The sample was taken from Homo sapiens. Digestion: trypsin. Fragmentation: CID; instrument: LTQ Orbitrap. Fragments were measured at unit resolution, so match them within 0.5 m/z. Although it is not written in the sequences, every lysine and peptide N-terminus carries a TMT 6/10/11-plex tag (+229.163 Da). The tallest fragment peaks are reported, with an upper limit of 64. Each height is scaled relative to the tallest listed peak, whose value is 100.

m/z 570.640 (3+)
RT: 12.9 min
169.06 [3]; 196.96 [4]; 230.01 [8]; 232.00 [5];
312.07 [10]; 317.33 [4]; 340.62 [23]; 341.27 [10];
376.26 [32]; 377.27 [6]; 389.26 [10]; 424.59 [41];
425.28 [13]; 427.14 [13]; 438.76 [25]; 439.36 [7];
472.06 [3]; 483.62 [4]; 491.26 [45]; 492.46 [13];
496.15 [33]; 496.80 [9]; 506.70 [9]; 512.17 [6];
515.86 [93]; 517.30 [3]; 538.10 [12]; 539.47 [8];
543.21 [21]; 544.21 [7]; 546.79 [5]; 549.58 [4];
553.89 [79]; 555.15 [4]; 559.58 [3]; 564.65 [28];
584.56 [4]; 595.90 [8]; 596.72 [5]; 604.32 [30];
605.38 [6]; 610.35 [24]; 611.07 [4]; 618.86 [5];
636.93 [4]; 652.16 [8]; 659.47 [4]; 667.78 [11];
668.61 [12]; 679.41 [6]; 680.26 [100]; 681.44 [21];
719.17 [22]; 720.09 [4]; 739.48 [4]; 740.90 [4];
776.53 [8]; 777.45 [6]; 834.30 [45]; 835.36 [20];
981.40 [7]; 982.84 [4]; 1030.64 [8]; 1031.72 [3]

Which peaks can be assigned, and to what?
y1 (376.26), y2 (491.26), y3 (604.32), y5 (834.30), y7 2+ (515.86), b3 (543.21), b4 (680.26), b4 2+ (340.62), b5 2+ (389.26), b6 2+ (438.76), b7 2+ (496.15), b8 2+ (553.89), b9 2+ (610.35), b10 2+ (667.78), y7-H2O 2+ (506.70), parent-H2O 3+ (564.65), y1 iso1 (377.27), b3 iso1 (544.21), y3 iso1 (605.38), b4 iso1 (681.44), y5 iso1 (835.36)

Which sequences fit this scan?
SPEHPVDDIDK
How sure: 0.99

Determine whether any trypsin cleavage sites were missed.
No missed cleavages.

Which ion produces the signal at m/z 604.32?
The annotation at m/z 604.32 is y3, which stands for the last 3 residues (IDK), charge 1+.

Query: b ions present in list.
b3, b4, b5, b6, b7, b8, b9 and b10.